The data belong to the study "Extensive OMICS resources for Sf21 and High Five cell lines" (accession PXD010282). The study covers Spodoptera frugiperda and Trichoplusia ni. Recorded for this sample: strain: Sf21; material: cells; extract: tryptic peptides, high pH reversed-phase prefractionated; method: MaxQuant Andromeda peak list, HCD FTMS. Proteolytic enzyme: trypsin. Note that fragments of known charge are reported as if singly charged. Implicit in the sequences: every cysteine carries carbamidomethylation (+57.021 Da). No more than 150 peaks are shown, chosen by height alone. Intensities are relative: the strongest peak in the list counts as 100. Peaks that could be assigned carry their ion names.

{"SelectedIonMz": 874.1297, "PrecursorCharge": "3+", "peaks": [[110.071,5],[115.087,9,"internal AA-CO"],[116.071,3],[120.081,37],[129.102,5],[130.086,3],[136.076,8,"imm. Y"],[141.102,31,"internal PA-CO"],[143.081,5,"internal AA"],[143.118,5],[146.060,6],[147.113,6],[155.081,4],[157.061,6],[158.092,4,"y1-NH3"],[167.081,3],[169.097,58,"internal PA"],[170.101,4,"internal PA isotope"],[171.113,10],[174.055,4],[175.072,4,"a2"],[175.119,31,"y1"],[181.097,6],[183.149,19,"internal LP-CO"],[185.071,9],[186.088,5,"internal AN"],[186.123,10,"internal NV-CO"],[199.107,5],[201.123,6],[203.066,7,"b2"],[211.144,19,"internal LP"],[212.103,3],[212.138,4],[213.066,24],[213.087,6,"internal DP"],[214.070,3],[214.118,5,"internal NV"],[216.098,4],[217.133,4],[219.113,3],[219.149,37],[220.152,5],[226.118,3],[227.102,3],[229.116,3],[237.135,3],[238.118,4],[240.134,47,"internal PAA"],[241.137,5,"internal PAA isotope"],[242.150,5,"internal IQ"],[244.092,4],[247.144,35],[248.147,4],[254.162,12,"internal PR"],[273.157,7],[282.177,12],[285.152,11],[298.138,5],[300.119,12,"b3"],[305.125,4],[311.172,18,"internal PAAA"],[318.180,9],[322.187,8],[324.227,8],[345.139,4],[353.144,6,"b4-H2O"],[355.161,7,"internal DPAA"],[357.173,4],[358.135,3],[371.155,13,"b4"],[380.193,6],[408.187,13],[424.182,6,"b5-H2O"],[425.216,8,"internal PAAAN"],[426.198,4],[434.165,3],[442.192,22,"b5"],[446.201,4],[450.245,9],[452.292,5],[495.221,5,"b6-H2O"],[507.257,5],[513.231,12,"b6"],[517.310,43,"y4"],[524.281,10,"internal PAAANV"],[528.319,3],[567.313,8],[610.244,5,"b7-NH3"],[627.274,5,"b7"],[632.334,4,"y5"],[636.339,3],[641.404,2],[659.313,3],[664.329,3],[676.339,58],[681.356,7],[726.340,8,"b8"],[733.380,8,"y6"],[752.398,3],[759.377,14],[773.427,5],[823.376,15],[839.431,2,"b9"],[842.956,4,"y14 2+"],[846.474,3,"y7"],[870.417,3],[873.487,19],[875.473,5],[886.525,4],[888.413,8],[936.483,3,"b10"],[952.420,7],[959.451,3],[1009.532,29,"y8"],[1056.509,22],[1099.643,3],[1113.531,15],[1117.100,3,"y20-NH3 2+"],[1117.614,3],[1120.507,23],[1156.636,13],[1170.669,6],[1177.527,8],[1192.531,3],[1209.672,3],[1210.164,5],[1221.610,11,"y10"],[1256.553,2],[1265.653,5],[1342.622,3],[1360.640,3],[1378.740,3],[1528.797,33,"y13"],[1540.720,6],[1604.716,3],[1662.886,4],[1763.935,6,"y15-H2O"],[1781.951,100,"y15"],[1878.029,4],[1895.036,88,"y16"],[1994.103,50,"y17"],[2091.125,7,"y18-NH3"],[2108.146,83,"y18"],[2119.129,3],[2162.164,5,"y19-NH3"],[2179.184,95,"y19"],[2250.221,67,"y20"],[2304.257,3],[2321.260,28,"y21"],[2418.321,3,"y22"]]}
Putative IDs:
1) SDPAAANVLPRPPLPDYLTDTIQR (very high, 99%)
Mods: none
Formula: C116H186N32O37
Mass error: +0.6 ppm
Matched intensity: 61%
Bonds covered: 17 of 23
Precursor neutral mass: 2619.367 Da